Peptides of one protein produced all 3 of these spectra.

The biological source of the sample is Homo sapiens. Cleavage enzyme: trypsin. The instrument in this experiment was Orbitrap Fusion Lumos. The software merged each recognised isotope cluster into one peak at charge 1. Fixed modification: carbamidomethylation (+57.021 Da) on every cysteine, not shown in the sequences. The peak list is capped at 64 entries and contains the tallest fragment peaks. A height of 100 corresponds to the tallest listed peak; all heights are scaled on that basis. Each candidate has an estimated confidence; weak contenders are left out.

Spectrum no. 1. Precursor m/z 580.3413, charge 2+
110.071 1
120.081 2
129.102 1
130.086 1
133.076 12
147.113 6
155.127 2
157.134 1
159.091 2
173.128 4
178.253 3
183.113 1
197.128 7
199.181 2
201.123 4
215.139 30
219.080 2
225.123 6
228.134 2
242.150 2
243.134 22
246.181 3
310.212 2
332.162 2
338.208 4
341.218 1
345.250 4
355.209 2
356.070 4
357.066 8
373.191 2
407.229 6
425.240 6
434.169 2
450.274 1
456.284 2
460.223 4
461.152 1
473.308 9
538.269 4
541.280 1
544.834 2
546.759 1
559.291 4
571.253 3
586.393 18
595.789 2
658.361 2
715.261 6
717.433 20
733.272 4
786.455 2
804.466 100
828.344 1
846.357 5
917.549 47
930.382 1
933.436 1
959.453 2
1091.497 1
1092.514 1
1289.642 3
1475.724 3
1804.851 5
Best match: ELISMIQVVK [99%]
Peak assignments: 804.466 y7, 917.549 y8, 215.139 a2, 243.134 b2, 717.433 y6, 586.393 y5, 473.308 y4, 425.240 b4-H2O, 147.113 y1, 225.123 b2-H2O, 338.208 b3-H2O, 345.250 y3, 201.123 int IS, 460.223 int SMIQ, 173.128 int IS-CO, 246.181 y2, 219.080 int SM, 228.134 int QV, 456.284 y4-NH3, 332.162 int ISM, 786.455 y7-H2O, 242.150 int IQ, 373.191 int MIQ, 450.274 y8-H2O^2+, 341.218 int IQV, 129.102 y1-H2O, 130.086 y1-NH3, 183.113 int IS-H2O

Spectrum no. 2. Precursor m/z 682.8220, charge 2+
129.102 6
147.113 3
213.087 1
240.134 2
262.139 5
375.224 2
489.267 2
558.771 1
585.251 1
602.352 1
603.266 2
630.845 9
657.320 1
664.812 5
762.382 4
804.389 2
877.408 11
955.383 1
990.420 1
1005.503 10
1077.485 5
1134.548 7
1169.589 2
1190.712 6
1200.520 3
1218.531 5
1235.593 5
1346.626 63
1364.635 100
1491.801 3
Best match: ETEKDCLNLDK [99%]
Peak assignments: 1364.635 p, 877.408 y7, 1005.503 y8, 1134.548 y9, 129.102 y1-H2O, 1235.593 y10, 262.139 y2, 1218.531 b10, 762.382 y6, 147.113 y1, 1200.520 b10-H2O, 375.224 y3, 489.267 y4, 603.266 b5, 990.420 b8, 558.771 y9-H2O^2+, 213.087 b2-H2O, 602.352 y5, 585.251 b5-H2O

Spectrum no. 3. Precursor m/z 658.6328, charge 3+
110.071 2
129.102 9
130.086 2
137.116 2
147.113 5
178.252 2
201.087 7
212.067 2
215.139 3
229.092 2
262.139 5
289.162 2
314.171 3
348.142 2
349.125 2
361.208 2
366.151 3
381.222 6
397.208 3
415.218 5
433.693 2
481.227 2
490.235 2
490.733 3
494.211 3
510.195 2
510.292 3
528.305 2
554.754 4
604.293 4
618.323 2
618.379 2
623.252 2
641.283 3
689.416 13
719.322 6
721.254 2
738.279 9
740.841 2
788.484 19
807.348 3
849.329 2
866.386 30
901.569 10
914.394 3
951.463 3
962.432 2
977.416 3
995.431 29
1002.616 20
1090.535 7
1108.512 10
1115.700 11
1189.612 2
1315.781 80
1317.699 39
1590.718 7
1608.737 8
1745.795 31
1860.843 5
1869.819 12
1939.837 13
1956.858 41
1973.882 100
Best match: NNHQEDKIEFDNEVDK [99%]
Peak assignments: 1973.882 p, 1745.795 y14, 995.431 y8, 129.102 y1-H2O, 738.279 b6, 1608.737 y13, 1590.718 y13-H2O, 719.322 y6, 262.139 y2, 147.113 y1, 604.293 y5, 554.754 b9^2+, 977.416 y8-H2O, 366.151 b3, 807.348 b13^2+, 494.211 b4, 914.394 b15^2+, 490.733 b8^2+ isotope, 348.142 b3-H2O, 130.086 y1-NH3, 962.432 b8-NH3, 490.235 b8^2+, 481.227 b8-H2O^2+, 721.254 b6-NH3, 110.071 imm H, 361.208 y3, 433.693 b7^2+, 740.841 y12^2+, 510.195 int HQED, 229.092 b2, 212.067 b2-NH3, 349.125 b3-NH3, 623.252 b5

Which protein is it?
Receptor-type tyrosine-protein phosphatase C (PTPRC, P08575).

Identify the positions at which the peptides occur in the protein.
ETEKDCLNLDK (429-439), ELISMIQVVK (1136-1145), NNHQEDKIEFDNEVDK (1239-1254).

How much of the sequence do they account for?
3% coverage, from 37 of 1306 residues.